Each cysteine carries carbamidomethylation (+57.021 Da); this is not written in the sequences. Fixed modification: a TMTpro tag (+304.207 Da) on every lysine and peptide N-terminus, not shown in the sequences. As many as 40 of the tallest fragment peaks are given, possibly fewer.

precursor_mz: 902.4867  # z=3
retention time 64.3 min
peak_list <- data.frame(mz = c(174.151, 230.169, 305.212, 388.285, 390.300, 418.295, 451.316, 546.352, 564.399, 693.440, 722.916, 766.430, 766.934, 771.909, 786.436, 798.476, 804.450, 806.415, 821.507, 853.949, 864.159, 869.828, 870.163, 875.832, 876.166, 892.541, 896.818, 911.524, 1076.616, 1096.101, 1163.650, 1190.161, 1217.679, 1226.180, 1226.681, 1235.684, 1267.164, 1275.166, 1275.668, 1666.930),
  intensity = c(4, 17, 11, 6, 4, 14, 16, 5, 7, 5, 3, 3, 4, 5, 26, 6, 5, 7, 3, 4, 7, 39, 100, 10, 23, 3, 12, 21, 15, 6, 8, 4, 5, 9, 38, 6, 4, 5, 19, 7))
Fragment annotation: cleaved tag at 305.212 | a1 at 390.300 | b1 at 418.295 | y1 at 451.316 | b3 at 546.352 | y2 at 564.399 | y3 at 693.440 | b10-H3PO4++ at 722.916 | b11-H3PO4++ at 766.430 | b11-H3PO4++ isotope at 766.934 | b10++ at 771.909 | b7-H3PO4 at 786.436 | y9++ at 798.476 | b11-H2O++ at 806.415 | precursor-H3PO4+++ at 869.828 | precursor-H3PO4+++ isotope at 870.163 | y5 at 892.541 | precursor-NH3+++ at 896.818 | y11++ at 911.524 | y7 at 1076.616 | y8 at 1163.650
Proposed peptide: LGAGGGS[+79.9663]PEKSPSAQELK
Certainty: 99%
Runners-up: -
PTMs: phosphorylation on S7
Elemental formula: C96[13C]21H197N24[15N]6O39P
Theoretical neutral mass: 2704.4618 Da
Error: -8.7 ppm
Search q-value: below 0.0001
Protein: E3 ubiquitin-protein ligase CHIP (STUB1, Q9UNE7)

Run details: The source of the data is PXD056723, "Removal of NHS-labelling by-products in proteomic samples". The study covers Homo sapiens and Bos taurus. Experimental condition: strain: Expi293; material: cell line tryptic peptides; treatment: pooled quench conditions; extract: phosphopeptide enriched (Zr IMAC); pooled channels: Tris, hydroxylamine, methylamine quench. Peptides were generated by digestion with trypsin. Acquisition: HCD on Orbitrap Ascend.